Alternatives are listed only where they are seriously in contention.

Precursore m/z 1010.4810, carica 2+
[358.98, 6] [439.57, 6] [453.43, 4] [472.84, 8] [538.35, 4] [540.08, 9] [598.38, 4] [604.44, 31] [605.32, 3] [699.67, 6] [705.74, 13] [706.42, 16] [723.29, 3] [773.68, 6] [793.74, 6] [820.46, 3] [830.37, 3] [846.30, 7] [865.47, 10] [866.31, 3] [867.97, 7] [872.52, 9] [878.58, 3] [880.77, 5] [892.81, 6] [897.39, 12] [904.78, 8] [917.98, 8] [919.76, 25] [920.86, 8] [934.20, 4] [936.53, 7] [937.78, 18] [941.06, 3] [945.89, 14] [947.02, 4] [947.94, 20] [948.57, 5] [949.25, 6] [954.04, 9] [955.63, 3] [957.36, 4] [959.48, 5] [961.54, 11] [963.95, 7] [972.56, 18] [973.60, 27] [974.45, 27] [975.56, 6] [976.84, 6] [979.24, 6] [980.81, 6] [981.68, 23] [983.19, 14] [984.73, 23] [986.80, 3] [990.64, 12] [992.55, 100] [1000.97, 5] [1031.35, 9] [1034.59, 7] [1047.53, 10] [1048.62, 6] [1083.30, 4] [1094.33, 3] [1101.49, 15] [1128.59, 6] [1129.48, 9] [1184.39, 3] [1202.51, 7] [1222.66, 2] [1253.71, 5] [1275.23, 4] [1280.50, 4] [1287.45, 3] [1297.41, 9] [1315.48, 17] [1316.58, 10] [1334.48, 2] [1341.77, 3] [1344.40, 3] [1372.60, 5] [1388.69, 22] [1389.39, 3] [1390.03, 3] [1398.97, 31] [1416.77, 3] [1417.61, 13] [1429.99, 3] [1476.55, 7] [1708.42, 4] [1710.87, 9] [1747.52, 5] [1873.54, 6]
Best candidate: ADVTGTSPDEQTITPGGM[Oxidation]VK, very likely
Chemical formula: C83H138N22O34S; Theoretical neutral mass: 2018.9467 Da; Error: +0.4 ppm; Protein match: Ubiquinol oxidase (KP509_06G017600, A0A8T2UG32); Location: 102-121
Ion assignments: {"y6": 604.44, "b10": 973.60, "y9": 919.76, "y13": 1388.69, "b13": 1315.48, "b11": 1101.49, "b13 isotope": 1316.58, "y10": 1047.53, "y9 isotope": 920.86, "b12": 1202.51, "y17++": 867.97, "y10 isotope": 1048.62, "y6 isotope": 605.32, "b14": 1416.77}

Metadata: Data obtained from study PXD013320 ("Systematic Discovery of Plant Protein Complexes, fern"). Organism of origin: Ceratopteris richardii. Sample conditions: run type: fraction series; material: frond extract; extract: native extract, size exclusion chromatography. Proteins were proteolysed with trypsin. The instrument in this experiment was Orbitrap Fusion. The fragment scans are low resolution (about ±0.5 m/z).